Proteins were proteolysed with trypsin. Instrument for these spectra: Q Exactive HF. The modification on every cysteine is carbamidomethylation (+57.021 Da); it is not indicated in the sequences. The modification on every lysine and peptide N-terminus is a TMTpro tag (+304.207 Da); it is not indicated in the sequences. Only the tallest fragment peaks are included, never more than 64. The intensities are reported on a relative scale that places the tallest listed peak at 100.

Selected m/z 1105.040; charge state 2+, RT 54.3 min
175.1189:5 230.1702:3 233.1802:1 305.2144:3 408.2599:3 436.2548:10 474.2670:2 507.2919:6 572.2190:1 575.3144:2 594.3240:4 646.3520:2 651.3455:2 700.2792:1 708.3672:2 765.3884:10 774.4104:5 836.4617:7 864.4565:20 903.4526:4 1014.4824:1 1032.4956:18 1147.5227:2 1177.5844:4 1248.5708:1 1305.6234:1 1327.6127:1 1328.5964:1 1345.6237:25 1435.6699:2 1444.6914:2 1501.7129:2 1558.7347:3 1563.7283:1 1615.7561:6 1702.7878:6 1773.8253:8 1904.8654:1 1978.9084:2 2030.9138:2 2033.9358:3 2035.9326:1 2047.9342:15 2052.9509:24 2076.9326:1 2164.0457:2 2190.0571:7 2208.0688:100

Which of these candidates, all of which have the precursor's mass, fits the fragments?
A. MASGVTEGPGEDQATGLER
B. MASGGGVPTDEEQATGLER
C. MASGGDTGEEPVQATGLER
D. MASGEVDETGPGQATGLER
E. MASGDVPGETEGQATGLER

Answer: B, MASGGGVPTDEEQATGLER.

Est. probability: 99%
Ions assigned: {"1345.6237": "y12", "864.4565": "b7", "1032.4956": "y9", "765.3884": "b6", "436.2548": "b1", "1773.8253": "y18", "836.4617": "a7", "1702.7878": "y17", "507.2919": "b2", "1615.7561": "y16", "774.4104": "y7", "175.1189": "y1", "1177.5844": "b10", "903.4526": "y8", "594.3240": "b3", "1558.7347": "y15", "408.2599": "a1", "305.2144": "whole tag", "1501.7129": "y14", "708.3672": "b5", "651.3455": "b4", "1147.5227": "y10", "646.3520": "y6", "1435.6699": "b12", "1444.6914": "y13", "575.3144": "y5", "474.2670": "y4", "1014.4824": "y9-H2O", "1328.5964": "y12-NH3", "1248.5708": "y11", "700.2792": "internal-PTDEEQ", "1563.7283": "b13", "1327.6127": "y12-H2O", "572.2190": "internal-PTDEE"}